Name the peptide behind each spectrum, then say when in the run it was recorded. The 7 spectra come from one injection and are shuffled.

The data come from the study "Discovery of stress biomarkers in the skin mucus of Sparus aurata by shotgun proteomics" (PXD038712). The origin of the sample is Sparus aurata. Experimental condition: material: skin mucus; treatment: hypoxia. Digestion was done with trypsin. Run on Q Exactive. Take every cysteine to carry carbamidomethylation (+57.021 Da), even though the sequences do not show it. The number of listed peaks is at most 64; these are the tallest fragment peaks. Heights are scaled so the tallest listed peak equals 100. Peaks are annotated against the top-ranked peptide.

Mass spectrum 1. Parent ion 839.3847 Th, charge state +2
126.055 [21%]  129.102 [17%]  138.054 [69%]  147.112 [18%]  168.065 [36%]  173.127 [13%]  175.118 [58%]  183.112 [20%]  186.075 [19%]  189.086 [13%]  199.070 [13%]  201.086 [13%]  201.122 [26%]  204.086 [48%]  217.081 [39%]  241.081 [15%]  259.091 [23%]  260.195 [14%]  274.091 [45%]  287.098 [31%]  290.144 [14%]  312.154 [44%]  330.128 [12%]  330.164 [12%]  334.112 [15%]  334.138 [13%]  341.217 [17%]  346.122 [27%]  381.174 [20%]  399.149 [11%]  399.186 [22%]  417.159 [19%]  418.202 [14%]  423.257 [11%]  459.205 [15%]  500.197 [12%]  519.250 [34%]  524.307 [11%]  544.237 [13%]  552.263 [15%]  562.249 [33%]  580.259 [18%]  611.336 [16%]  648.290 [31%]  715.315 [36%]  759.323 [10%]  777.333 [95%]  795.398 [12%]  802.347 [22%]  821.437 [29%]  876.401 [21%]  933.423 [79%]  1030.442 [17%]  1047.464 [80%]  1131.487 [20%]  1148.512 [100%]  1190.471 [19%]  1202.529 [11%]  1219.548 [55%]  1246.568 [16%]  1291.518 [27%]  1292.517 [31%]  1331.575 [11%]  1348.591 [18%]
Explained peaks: y1 (175.118); y2 (290.144); y3 (418.202); y4 (519.250); y5 (648.290); y6 (777.333); y7 (876.401); y8 (933.423); y9 (1047.464); y10 (1148.512); y11 (1219.548); y12 (1348.591); b2 (201.122); b3 (330.164); b4 (459.205); b8 (802.347); y6-H2O (759.323); y9-NH3 (1030.442); y10-NH3 (1131.487); y11-NH3 (1202.529); y12-NH3 (1331.575); b2-H2O (183.112); b3-H2O (312.154); a2 (173.127); internal SE-CO (189.086); internal SE-H2O (199.070); internal EA (201.086); internal SE (217.081); internal EE-H2O (241.081); internal EE (259.091); internal EEA (330.128); internal SEE (346.122); internal SEEA (417.159)
First choice: LSEEATNGVEETQDR
How sure: 0.99
Eluted at 30.4 min

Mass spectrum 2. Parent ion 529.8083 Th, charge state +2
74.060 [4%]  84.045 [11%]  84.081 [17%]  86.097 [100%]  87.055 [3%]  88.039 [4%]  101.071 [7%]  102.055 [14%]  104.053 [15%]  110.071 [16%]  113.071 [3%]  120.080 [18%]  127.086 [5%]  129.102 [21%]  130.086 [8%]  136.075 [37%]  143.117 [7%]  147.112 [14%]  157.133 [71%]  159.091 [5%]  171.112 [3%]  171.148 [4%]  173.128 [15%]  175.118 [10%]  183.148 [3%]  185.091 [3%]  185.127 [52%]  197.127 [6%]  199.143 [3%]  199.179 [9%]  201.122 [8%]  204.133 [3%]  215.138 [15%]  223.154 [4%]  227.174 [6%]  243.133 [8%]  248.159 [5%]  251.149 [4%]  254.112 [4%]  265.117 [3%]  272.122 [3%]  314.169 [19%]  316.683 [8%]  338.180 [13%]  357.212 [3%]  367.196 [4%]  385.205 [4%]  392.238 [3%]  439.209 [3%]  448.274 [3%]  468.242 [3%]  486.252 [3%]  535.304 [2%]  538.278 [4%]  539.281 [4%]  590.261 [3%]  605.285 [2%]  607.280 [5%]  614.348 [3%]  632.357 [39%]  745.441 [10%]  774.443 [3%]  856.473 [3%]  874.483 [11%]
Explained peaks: y1 (147.112); y2 (248.159); y4 (448.274); y5 (535.304); y6 (632.357); y6 2+ (316.683); y7 (745.441); y8 (874.483); b2 (185.127); b3 (314.169); y1-H2O (129.102); y1-NH3 (130.086); y6-H2O (614.348); y8-H2O (856.473); a2 (157.133); internal SL-CO (173.128); internal PS (185.091); internal LT-H2O (197.127); internal SL (201.122); internal LT (215.138); internal LE (243.133); internal PSS-H2O (254.112); internal PSS (272.122); internal LPSS (385.205); internal PSSLT (486.252); imm. T (74.060); imm. E-H2O (84.045); imm. K-NH3 (84.081); imm. L/I (86.097); imm. E (102.055)
First choice: ALELPSSLTK
How sure: 0.99
Eluted at 77.3 min

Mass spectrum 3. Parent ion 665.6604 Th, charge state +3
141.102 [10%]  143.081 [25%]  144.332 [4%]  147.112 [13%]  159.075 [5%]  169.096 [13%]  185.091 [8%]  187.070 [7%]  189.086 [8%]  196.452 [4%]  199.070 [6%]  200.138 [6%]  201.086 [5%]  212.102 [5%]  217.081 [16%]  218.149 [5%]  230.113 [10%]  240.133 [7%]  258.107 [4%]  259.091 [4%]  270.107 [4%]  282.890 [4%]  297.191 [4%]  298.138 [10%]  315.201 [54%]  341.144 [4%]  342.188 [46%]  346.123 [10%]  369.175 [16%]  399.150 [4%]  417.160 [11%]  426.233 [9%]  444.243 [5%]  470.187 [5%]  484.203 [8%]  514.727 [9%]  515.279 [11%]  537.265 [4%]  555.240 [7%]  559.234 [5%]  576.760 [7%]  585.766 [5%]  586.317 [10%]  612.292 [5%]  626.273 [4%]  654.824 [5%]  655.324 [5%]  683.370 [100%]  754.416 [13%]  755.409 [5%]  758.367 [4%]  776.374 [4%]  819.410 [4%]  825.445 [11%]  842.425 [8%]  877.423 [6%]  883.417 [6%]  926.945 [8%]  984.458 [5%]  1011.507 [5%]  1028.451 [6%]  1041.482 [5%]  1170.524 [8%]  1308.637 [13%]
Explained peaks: y1 (147.112); y2 (218.149); y3 (315.201); y4 (444.243); y5 (515.279); y6 (586.317); y7 (683.370); y7 2+ (342.188); y9 (825.445); y11 (1011.507); y14 (1308.637); y14 2+ (654.824); y19 2+ (926.945); b2 (143.081); b3 (230.113); b6 (559.234); b10 (984.458); b11 (1041.482); b12 (1170.524); b12 2+ (585.766); y2-H2O (200.138); y3-H2O (297.191); y4-H2O (426.233); b3-H2O (212.102); b4-H2O (341.144); b5-H2O (470.187); b12-H2O 2+ (576.760); internal PA-CO (141.102); internal AS (159.075); internal PA (169.096); internal EG (187.070); internal SE-CO (189.086); internal SE-H2O (199.070); internal EA (201.086); internal SE (217.081); internal AAP (240.133); internal AEG (258.107); internal EE (259.091); internal PAE (298.138); internal SEE (346.123); internal EAAP (369.175); internal ASEE (417.160); internal PAEGE (484.203); internal PAAEPA (537.265); internal PAEGEA (555.240); y14 2+ 13C (655.324)
First choice: AASEEAKPAEGEAAPAAEPAK
How sure: 0.99
Eluted at 21.4 min

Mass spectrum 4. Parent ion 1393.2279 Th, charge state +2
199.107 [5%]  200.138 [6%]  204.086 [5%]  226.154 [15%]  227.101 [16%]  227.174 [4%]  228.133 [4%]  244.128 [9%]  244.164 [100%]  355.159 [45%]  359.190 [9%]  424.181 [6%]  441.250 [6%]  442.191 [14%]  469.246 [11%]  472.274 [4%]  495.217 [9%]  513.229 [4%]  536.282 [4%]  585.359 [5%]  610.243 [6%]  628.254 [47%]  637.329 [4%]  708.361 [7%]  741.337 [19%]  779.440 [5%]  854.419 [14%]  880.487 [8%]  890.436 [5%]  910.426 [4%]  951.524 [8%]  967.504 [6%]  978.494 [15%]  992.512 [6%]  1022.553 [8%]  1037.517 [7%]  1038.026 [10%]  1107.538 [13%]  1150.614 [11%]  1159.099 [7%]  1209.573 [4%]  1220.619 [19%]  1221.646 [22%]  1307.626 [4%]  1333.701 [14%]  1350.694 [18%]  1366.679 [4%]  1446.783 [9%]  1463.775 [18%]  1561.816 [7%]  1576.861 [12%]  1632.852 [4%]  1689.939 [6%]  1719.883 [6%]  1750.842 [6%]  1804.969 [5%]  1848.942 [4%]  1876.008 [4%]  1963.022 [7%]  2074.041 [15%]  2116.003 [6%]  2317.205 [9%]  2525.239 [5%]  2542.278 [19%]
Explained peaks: y2 (244.164); y3 (359.190); y4 (472.274); y5 (585.359); y7 (779.440); y8 (880.487); y9 (951.524); y10 (1022.553); y11 (1150.614); y12 (1221.646); y13 (1350.694); y14 (1463.775); y15 (1576.861); y16 (1689.939); y17 (1804.969); y18 (1876.008); y19 (1963.022); y22 (2317.205); y22 2+ (1159.099); b4 (469.246); b8 (910.426); b11 (1209.573); b24 (2542.278); y2-H2O (226.154); b24-NH3 (2525.239); a4 (441.250); internal PE-CO (199.107); internal PE (227.101); internal LL (227.174); internal AAT (244.128); internal PEQ (355.159); internal PEQS (442.191); internal PEQSA (513.229); internal PEQSAD (628.254)
First choice: (-17.03)-QMLLPEQSADLLLEAQAATGHIIDPK
How sure: 0.99
Eluted at 150.3 min

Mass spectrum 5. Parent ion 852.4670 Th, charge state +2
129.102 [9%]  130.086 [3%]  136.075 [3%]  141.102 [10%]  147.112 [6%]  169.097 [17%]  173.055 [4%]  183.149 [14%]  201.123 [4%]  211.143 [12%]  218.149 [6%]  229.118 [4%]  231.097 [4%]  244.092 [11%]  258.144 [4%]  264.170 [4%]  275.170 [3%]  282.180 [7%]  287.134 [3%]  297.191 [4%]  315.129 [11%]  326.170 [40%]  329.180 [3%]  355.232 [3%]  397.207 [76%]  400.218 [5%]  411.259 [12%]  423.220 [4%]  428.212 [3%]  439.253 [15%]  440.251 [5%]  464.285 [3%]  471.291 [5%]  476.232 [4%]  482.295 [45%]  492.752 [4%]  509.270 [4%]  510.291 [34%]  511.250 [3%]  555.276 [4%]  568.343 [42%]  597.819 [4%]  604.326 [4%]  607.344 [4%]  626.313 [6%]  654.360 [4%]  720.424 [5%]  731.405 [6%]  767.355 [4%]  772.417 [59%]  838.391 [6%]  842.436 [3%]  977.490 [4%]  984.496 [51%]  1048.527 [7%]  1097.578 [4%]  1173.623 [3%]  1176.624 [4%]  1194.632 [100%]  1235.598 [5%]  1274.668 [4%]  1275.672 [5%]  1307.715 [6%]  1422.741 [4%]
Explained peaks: y1 (147.112); y2 (218.149); y4 (476.232); y5 (604.326); y7 (772.417); y9 (984.496); y9 2+ (492.752); y10 (1097.578); y11 (1194.632); y11 2+ (597.819); y12 (1307.715); y12 2+ (654.360); y13 (1422.741); b2 (169.097); b3 (282.180); b4 (397.207); b5 (510.291); b6 (607.344); b7 (720.424); y1-H2O (129.102); y1-NH3 (130.086); y2-NH3 (201.123); y3-H2O (329.180); y11-H2O (1176.624); b3-H2O (264.170); a2 (141.102); a5 (482.295); internal PL-CO (183.149); internal PL (211.143); internal LD (229.118); internal KE (258.144); internal PAK (297.191); internal PLD (326.170); internal PIPD (423.220); internal PLDI (439.253); internal PDPAK (509.270); internal PAKEE (555.276); internal PAKEEA (626.313)
First choice: APLDIPIPDPAKEEAK
How sure: 0.99
Eluted at 92.8 min

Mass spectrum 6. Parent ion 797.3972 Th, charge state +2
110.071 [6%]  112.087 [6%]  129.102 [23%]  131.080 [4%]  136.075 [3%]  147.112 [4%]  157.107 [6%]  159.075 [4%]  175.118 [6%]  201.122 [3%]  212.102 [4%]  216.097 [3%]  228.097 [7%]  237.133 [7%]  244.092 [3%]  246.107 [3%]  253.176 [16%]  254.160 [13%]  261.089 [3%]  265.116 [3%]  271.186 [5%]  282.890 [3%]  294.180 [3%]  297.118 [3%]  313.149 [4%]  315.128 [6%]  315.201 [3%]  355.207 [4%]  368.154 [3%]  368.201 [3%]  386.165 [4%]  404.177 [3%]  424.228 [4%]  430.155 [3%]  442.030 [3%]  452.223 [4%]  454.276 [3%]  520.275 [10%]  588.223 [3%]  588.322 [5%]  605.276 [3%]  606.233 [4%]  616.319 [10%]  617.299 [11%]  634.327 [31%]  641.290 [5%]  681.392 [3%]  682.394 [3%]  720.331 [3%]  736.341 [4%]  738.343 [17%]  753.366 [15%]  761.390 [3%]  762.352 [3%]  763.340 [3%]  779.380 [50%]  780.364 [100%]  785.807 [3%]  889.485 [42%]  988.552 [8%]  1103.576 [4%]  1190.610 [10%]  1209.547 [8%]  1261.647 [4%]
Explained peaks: y1 (147.112); y3 (315.201); y8 (889.485); y9 (988.552); y10 (1103.576); y11 (1190.610); y12 (1261.647); b2 (159.075); b3 (246.107); b5 (404.177); b7 (606.233); y1-H2O (129.102); y2-NH3 (201.122); y4-NH3 (454.276); b3-H2O (228.097); b4-H2O (315.128); b5-H2O (386.165); b7-H2O (588.223); a2 (131.080); imm. R-NH3 (112.087)
First choice: SASSASDVPSSFRPAK
How sure: 0.99
Eluted at 32.7 min

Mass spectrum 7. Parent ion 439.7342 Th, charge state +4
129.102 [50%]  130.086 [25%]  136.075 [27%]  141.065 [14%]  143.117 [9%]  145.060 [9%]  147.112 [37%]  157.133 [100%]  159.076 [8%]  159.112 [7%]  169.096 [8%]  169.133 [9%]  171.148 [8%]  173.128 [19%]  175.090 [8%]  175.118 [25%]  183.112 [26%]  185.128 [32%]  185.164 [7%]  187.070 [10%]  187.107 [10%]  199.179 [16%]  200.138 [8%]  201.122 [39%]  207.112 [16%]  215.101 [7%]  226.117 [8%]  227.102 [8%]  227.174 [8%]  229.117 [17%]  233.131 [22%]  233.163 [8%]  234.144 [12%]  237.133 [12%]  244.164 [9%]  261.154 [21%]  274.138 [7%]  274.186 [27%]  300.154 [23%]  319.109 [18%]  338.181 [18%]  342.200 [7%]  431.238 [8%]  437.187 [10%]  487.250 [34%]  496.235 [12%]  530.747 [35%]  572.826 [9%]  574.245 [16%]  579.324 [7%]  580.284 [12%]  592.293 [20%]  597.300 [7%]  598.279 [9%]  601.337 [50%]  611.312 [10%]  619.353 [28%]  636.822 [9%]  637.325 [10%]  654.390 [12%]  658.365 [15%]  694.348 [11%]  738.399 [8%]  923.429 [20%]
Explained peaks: y1 (147.112); y2 (261.154); y4 (487.250); y9 (923.429); y10 2+ (530.747); y11 2+ (580.284); y12 2+ (636.822); b2 (185.128); y1-H2O (129.102); y1-NH3 (130.086); y5-H2O (597.300); y5-NH3 (598.279); a2 (157.133); internal LAD (300.154); internal DIL (342.200); y12 2+ 13C (637.325)
First choice: ALADILVHGGGHQPENK
How sure: 0.99
Eluted at 65.7 min